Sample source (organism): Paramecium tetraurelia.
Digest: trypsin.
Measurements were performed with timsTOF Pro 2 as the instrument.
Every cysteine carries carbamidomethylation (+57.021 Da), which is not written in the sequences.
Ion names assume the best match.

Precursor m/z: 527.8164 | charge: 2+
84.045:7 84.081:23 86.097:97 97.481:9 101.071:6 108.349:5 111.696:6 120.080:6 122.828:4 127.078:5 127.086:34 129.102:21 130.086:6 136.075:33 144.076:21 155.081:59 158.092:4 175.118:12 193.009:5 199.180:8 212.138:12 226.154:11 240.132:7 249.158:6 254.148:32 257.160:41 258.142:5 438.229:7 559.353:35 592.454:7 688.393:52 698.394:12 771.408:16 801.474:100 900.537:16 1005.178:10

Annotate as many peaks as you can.
84.05	E-H2O immonium
86.10	L/I immonium
127.09	a2
155.08	b2
158.09	y1-NH3
175.12	y1
226.15	a3
254.15	b3
559.35	y5
688.39	y6
801.47	y7
900.54	y8

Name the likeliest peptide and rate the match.
GPVIESIIAR (prob. 99%)

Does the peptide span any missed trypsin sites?
Count: 0.

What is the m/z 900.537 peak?
The peak at m/z 900.537 comes from y8, that is, the last 8 residues (VIESIIAR), charge 1+.

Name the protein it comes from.
Uncharacterized protein (GSPATT00030936001, A0BQ90), residues 581 to 590 (other genes whose proteins hold it: 1).